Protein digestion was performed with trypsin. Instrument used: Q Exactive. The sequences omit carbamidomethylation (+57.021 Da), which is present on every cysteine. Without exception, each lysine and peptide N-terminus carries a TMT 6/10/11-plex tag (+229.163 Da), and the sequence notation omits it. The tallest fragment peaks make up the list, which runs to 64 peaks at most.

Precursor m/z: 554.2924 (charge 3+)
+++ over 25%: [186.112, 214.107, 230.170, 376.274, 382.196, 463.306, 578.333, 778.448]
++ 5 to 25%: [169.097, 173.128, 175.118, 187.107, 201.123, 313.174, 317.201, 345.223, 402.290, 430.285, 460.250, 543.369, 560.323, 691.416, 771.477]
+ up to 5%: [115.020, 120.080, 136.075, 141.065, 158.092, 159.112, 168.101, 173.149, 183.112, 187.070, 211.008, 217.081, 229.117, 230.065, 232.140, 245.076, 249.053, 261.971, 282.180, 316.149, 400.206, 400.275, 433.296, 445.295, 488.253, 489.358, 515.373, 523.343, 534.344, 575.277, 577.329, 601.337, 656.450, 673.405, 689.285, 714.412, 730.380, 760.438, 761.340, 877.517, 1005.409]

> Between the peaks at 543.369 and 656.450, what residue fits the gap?
The peaks are 113.081 apart, matching leucine or isoleucine (L/I) with residue mass 113.084.

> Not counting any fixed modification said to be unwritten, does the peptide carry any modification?
No, there is none to report.

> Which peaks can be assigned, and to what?
175.118 y1 +R | 232.140 y2 +G | 345.223 y3 +L | 460.250 y4 +D | 575.277 y5 +D | 761.340 y7 +GE | 1005.409 y9 +DE | 317.201 b1 +S | 430.285 b2 +L | 543.369 b3 +I | 656.450 b4 +I | 771.477 b5 +D | 158.092 y1-NH3 | 402.290 a2 | 515.373 a3 | 230.170 tag ion

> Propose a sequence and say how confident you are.
SLIIDEGEDDLGR
Confidence: 99%

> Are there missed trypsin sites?
Missed cleavages: none.

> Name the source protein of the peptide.
Copper chaperone for superoxide dismutase (CCS, O14618), residues 197 to 209.

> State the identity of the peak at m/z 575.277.
The ion observed at m/z 575.277 is y5. It represents the last 5 residues (DDLGR), charge 1+.

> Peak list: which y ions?
y1, y2, y3, y4, y5, y7 and y9.